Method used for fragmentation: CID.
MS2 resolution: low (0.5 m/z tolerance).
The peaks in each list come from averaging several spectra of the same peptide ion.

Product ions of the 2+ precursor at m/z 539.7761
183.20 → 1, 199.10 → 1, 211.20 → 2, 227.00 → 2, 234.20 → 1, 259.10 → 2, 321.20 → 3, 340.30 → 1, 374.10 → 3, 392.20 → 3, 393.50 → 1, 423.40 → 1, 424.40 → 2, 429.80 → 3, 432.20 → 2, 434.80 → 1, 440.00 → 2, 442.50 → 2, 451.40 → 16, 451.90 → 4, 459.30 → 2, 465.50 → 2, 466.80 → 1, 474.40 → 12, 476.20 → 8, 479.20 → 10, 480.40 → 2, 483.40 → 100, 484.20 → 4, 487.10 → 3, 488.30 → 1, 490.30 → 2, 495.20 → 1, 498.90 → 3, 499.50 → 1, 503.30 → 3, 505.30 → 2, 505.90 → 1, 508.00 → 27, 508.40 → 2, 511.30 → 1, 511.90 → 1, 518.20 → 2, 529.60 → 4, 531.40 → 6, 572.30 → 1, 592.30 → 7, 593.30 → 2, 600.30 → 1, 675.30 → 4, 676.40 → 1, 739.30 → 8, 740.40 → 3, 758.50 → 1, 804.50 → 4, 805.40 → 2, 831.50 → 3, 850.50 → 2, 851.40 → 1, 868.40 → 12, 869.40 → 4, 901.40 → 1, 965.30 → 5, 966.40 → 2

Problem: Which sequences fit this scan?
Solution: LPEM(ox)LSASSK 0.99

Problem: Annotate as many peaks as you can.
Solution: y_3 321.20; y_4 392.20; y_5 479.20; y_6 592.30; y_7 739.30; y_8 868.40; y_9²⁺ 483.40; b_4 487.10; y_4-H2O 374.10; y_8-H2O 850.50; y_9-H2O²⁺ 474.40; y_5 iso1 480.40; b_4 iso1 488.30; y_6 iso1 593.30; y_8 iso1 869.40

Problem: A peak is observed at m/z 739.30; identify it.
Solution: Ion y_7 is the peak at m/z 739.30: the last 7 residues (MLSASSK), charge 1+.

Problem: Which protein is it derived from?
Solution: Acetyl-CoA carboxylase (cut6, P78820), residues 169 to 178.